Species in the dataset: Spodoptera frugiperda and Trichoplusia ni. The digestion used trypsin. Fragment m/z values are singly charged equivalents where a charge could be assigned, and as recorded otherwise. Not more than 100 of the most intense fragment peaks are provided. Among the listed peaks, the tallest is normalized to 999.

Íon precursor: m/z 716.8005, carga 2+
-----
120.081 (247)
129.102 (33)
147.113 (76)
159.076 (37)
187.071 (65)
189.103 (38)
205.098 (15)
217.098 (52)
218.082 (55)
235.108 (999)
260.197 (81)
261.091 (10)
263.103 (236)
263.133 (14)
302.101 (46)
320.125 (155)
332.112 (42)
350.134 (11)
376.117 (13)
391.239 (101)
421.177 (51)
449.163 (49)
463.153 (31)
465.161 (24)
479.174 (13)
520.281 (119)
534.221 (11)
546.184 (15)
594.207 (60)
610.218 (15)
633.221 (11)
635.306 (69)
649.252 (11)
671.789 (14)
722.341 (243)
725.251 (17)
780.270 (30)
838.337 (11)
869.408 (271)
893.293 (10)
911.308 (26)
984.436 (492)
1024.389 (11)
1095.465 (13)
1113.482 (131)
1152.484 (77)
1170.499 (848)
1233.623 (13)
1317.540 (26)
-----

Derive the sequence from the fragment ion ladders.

A neutral mass of 1431.586 Da follows from the precursor at m/z 716.8005 with charge 2+.

Starting from water plus a proton (19.018), the y series reads from the C-terminus:
y1 147.113: +128.095 = K
y2 260.197: +113.084 = L/I
y3 391.239: +131.042 = M
y4 520.281: +129.042 = E
y5 635.306: +115.025 = D
y6 722.341: +87.035 = S
y7 869.408: +147.067 = F
y8 984.436: +115.028 = D
y9 1113.482: +129.046 = E
y10 1170.499: +57.017 = G
Whole peptide (MH+) minus the last y ion: 262.09 = a gap that could be D + F, or M + M

Reading the b ions from the N-terminus, with a proton (1.007) as the start:
b2 263.103: +262.096 = a gap that could be D + F, or M + M
b3 320.125: +57.022 = G
b4 449.163: +129.038 = E

What the steps support is <gap 262.096>GEDFSDEMLK; they leave the rest open. Mass does not tell L from I, so L stands for either.

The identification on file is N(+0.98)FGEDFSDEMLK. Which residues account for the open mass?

The gap of 262.096 is N(+0.98)F, calculated 262.095.
Whole peptide: calculated 1431.586 Da, measured 1431.586.

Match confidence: 0.98
Ions assigned: 235.108 [a2+]; 1170.499 [y10+]; 984.436 [y8+]; 869.408 [y7+]; 120.081 [immonium F]; 722.341 [y6+]; 263.103 [b2+]; 320.125 [b3+]; 1113.482 [y9+]; 520.281 [y4+]; 391.239 [y3+]; 260.197 [y2+]; 1152.484 [y10-H2O+]; 147.113 [y1+]; 635.306 [y5+]; 187.071 [int. GE]; 449.163 [b4+]; 302.101 [int. GED]; 332.112 [int. SDE]; 159.076 [int. GE-CO]; 129.102 [y1-H2O+]; 463.153 [int. SDEM]; 465.161 [int. DFSD]; 205.098 [int. FG]; 546.184 [b5-H2O+]; 376.117 [int. DEM]; 1095.465 [y9-H2O+]; 350.134 [int. DFS]; 261.091 [int. EM]